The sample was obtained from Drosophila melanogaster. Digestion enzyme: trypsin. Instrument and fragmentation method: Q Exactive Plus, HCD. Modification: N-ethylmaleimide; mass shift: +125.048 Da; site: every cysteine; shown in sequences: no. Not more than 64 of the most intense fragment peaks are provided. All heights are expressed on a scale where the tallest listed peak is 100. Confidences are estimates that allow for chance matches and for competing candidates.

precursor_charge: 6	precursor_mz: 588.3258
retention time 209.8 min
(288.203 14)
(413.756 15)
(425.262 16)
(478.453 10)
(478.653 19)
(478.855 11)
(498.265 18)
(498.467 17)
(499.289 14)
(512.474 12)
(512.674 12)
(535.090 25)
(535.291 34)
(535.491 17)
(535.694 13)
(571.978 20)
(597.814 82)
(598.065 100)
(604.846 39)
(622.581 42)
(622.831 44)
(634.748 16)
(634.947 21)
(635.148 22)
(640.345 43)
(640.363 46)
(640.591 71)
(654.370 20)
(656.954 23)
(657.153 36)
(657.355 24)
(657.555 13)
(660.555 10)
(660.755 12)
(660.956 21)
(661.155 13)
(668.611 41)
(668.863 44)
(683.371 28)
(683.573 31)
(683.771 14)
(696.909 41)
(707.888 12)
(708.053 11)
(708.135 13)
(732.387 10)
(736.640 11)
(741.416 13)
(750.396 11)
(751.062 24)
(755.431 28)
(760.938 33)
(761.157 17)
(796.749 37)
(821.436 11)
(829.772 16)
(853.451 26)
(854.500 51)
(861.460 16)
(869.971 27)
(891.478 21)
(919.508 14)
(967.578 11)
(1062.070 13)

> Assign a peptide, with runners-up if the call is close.
LLEKVDGVLAVHEFHVW(+31.99)QLAGDRIIASAHIR
Confidence: 0.90

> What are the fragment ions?
288.20 y2; 425.26 y3; 654.37 y6; 604.85 y11^2; 640.36 y12^2; 696.91 y13^2; 760.94 y14^2; 869.97 y15^2; 919.51 y16^2; 708.05 y18^3; 751.06 y19^3; 796.75 y20^3; 829.77 y21^3; 853.45 y22^3; 755.43 b7; 854.50 b8; 967.58 b9; 861.46 y15-NH3^2

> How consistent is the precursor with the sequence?
With a calculated m/z of 588.3248, the error comes to +1.7 ppm.

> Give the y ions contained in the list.
y2, y3, y6, y11, y12, y13, y14, y15, y16, y18, y19, y20, y21 and y22.